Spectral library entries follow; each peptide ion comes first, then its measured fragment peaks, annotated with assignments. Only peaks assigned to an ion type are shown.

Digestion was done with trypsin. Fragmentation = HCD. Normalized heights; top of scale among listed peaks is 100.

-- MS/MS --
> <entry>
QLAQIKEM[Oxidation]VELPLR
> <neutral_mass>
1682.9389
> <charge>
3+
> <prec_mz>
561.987
101.07   15.6 a1
175.12   61.7 y1
200.10   66.5 internal AQ
214.16   62.5 a2
224.14   29.5 b2-H2O
225.12   15.2 b2-NH3
242.15   13.5 b2
242.19   16.1 internal IK
296.16   21.6 b3-NH3
313.19   29.6 b3
368.23   28.6 y3-NH3
385.26   100.0 y3
423.23   39.3 b4-H2O
424.21   16.8 b4-NH3
498.34   88.9 y4
533.82   17.8 y9-CH4SO 2+
536.32   27.0 b5-H2O
555.98   23.2 precursor-H2O 3+
565.82   39.2 y9 2+
609.37   13.3 y5-H2O
622.36   29.2 y10 2+
627.38   90.2 y5
677.88   20.2 y11-NH3 2+
689.91   20.6 y12-CH4SO 2+
721.91   29.0 y12 2+
726.45   54.2 y6
794.44   12.1 b7-NH3
809.49   43.8 y7-CH4SO
873.49   19.7 y7
938.53   61.3 y8-CH4SO
1002.53   34.1 y8
1066.63   28.3 y9-CH4SO
1130.62   12.0 y9
Posterior probability: 0.99

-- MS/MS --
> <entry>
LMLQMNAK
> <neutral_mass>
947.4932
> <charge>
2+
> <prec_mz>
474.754
101.07   10.9 Imm-Q
104.05   7.3 Imm-M
129.10   52.0 y1-H2O
130.09   20.9 y1-NH3
147.11   34.1 y1
200.14   7.3 y2-H2O
201.12   18.8 y2-NH3
217.14   100.0 a2
218.15   13.8 y2
245.13   26.6 b2
315.17   10.3 y3-NH3
317.13   10.8 internal MNA
332.19   29.9 y3
373.19   13.0 internal MLQ
463.23   44.5 y4
574.26   26.6 y5-NH3
591.29   24.3 y5
704.38   80.5 y6
835.42   21.2 y7
Posterior probability: 0.99

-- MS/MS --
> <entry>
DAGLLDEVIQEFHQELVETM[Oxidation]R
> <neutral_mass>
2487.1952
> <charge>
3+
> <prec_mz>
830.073
120.08   5.4 Imm-F
143.12   8.9 internal GL-CO
159.08   31.4 a2
171.11   6.0 internal GL
175.12   9.5 y1
187.07   34.7 b2
229.12   11.9 internal LD
242.15   10.1 internal IQ
244.09   100.0 b3
245.08   11.8 internal DE
329.18   26.7 a4
344.15   16.9 internal DEV
357.18   33.1 b4
358.16   9.9 internal LDE
359.21   4.7 y3-CH4SO
371.19   4.3 internal IQE
399.22   4.2 internal GLLD
423.20   7.2 y3
442.27   6.5 a5
457.23   11.9 internal LDEV
470.26   5.0 b5
488.25   7.7 y4-CH4SO
552.25   10.7 y4
587.32   4.3 y5-CH4SO
651.31   6.8 y5
700.40   5.9 y6-CH4SO
714.33   4.8 b7
764.40   6.1 y6
773.36   4.6 y12-NH3 2+
806.41   5.5 y13-CH4SO 2+
838.41   8.9 y13 2+
893.44   7.2 y7
957.50   12.3 y8-CH4SO
977.98   10.3 y16-CH4SO 2+
1009.98   10.2 y16 2+
1021.50   12.1 y8
1034.52   10.4 y17-CH4SO 2+
1066.52   10.6 y17 2+
1094.56   12.8 y9-CH4SO
1158.56   10.9 y9
1241.63   8.7 y10-CH4SO
1305.62   5.1 y10
1370.68   7.0 y11-CH4SO
1434.67   4.9 y11
1498.73   4.2 y12-CH4SO
1562.73   4.9 y12
Posterior probability: 0.99